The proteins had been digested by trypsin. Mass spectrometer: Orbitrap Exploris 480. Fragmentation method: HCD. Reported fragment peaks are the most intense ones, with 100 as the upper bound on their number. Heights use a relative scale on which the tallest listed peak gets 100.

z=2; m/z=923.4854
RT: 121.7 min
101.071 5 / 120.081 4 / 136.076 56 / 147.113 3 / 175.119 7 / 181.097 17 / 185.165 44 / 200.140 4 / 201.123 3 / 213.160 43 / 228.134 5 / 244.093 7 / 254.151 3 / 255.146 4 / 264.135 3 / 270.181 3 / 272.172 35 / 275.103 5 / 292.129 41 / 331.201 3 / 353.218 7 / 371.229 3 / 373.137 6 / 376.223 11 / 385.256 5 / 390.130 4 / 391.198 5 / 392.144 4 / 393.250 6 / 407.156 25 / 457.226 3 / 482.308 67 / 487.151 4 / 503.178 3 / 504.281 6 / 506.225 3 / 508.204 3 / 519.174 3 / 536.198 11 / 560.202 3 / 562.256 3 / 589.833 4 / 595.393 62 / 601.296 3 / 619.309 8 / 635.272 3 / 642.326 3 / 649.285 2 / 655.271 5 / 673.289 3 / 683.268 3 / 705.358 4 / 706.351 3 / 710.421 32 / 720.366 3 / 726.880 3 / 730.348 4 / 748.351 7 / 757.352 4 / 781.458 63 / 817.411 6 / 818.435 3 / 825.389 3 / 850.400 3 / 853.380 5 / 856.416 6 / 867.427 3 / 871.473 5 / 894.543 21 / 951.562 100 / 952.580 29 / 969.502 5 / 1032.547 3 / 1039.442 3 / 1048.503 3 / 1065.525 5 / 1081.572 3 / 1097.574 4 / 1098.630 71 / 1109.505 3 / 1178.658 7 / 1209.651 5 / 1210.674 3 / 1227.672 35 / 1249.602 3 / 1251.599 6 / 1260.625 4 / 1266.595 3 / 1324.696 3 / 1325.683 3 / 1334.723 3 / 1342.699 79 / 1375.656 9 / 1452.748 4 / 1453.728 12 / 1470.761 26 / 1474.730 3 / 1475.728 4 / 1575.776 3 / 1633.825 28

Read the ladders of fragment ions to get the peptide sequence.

Taking the precursor at m/z 923.4854 with its charge of 2+, we get a neutral mass of 1844.956 Da.

We read the y series from the C-terminus, starting from water plus a proton (19.018):
y1 175.119: +156.101 = R
y2 272.172: +97.053 = P
y3 385.256: +113.084 = L/I
y4 482.308: +97.052 = P
y5 595.393: +113.085 = L/I
y6 710.421: +115.028 = D
y7 781.458: +71.037 = A
y8 894.543: +113.085 = L/I
y9 951.562: +57.019 = G
y10 1098.630: +147.068 = F
y11 1227.672: +129.042 = E
y12 1342.699: +115.027 = D
y13 1470.761: +128.062 = Q
y14 1633.825: +163.064 = Y
Difference between MH+ and the last y ion: 212.14 = maybe L/I + V; order not shown

b fragments, read from the N-terminus, starting with one proton (1.007):
b2 213.160: +212.153 = maybe L/I + V; order not shown
b3 376.223: +163.063 = Y
b4 504.281: +128.058 = Q
b5 619.309: +115.028 = D
b6 748.351: +129.042 = E
b 1065.525: +317.174 = unidentified residues
b 1251.599: +186.074 = maybe W, or A + D, or E + G; order not shown

The steps fix [212.153]YQDEFGLADLPLPR, where a mass stands for residues that they leave open. Any L could be I.

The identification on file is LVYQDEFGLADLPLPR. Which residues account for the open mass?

212.153 = LV (calculated 212.152)
Peptide mass: 1844.967 Da (calculated).

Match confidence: confident
Assignments:
951.562,y9
1342.699,y12
1098.630,y10
482.308,y4
781.458,y7
595.393,y5
136.076,immonium Y
185.165,a2
213.160,b2
292.129,int. YQ
272.172,y2
1227.672,y11
710.421,y6
1633.825,y14
1470.761,y13
407.156,int. YQD
894.543,y8
1453.728,y13-17
536.198,int. YQDE
376.223,b3
619.309,b5
748.351,b6
244.093,int. QD
175.119,y1
817.411,y14(2+)
1251.599,b11
373.137,int. QDE
504.281,b4
101.071,immonium Q
391.198,int. VYQ
1065.525,b9
385.256,y3
1452.748,y13-18
120.081,immonium F
392.144,int. DEF
255.146,y2-17
726.880,y13-18(2+)
1324.696,y12-18
506.225,int. VYQD
1325.683,y12-17
264.135,int. YQ-28
1048.503,b9-17
601.296,b5-18
Looks chimeric with: VGLTVDYQIVDNFYAK/2 at m/z 922.97, with y1 147.113, b3 270.181, b4 371.229, y5 642.326, y6 757.352, y7 856.416, y8 969.502, y10 1260.625, y11 1375.656, y12 1474.730, y13 1575.776